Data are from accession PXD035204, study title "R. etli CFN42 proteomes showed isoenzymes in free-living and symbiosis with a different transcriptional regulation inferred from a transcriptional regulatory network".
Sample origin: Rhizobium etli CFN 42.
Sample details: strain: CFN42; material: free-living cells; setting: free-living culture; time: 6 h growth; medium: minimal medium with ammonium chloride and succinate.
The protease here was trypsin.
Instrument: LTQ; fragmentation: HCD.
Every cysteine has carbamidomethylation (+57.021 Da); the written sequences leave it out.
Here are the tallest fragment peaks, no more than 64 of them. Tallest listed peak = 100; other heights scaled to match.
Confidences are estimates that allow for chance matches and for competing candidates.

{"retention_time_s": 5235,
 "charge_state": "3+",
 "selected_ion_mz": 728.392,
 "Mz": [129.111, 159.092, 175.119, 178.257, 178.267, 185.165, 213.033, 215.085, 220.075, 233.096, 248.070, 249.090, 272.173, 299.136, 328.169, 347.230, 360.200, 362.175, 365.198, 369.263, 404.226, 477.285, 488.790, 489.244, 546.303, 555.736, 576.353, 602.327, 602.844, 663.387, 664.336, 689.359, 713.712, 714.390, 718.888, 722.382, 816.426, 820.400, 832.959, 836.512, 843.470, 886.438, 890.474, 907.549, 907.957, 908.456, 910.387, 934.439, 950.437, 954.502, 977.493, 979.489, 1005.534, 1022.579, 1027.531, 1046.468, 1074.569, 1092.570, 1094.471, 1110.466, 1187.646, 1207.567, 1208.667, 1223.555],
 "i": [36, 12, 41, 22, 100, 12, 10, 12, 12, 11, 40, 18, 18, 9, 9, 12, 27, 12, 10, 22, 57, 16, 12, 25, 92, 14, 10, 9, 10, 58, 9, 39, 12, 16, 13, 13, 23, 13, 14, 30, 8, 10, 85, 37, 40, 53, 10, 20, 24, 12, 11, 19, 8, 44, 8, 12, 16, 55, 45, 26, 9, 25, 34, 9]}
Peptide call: IVRPARPGEDLYSPLDQTR (confidence 99%)
PTMs: none; Theoretical neutral mass: 2182.1495 Da; Intensity explained: 41%; Species: Rhizobium etli; Order not shown by the fragments: I1-R3, P4-R6, P7-E9, P14-L15
Peak assignments:
  175.119 y1
  185.165 a2
  347.230 b6^2
  365.198 y6^2
  369.263 b3
  404.226 y3
  488.790 b9^2
  546.303 b10^2
  602.844 b11^2
  718.888 b13-H2O^2
  722.382 prec-H2O^3
  816.426 y7
  832.959 b15^2
  890.474 b16^2
  907.957 y16^2
  908.456 y16^2 13C
  954.502 b17^2
  977.493 y17-NH3^2
  979.489 y8
  1074.569 b10-NH3
  1092.570 y9
  1187.646 b11-NH3